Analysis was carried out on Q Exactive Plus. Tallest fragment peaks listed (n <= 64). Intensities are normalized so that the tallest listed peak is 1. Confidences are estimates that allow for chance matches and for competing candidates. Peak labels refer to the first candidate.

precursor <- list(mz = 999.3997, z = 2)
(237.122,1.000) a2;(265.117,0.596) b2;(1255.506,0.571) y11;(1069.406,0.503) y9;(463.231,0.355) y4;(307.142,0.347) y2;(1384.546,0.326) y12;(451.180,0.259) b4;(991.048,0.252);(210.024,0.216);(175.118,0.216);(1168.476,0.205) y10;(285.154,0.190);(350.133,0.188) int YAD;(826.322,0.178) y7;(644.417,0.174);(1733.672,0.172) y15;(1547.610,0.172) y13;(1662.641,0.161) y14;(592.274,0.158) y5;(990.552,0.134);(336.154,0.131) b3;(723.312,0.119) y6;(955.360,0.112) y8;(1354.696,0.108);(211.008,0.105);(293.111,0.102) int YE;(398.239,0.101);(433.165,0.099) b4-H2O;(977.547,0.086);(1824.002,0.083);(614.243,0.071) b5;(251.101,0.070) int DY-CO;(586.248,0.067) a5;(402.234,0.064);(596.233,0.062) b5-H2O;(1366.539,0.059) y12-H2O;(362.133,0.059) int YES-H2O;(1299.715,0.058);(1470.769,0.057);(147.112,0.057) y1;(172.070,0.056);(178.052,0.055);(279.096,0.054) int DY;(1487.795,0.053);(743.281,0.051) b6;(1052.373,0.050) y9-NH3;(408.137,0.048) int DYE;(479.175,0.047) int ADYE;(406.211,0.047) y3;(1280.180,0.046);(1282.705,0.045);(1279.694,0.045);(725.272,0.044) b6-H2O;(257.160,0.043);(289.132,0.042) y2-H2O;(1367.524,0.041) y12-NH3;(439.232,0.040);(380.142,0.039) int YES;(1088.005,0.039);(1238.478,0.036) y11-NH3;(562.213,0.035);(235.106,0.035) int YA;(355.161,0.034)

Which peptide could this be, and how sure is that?
1. TYADYESVNECMEGVC(cam)K (0.99)

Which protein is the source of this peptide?
Enhancer of rudimentary homolog (Erh, P84089), residues 18 to 34.

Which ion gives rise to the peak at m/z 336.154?
The identity of the m/z 336.154 peak is b3: the first 3 residues (TYA), charge 1+.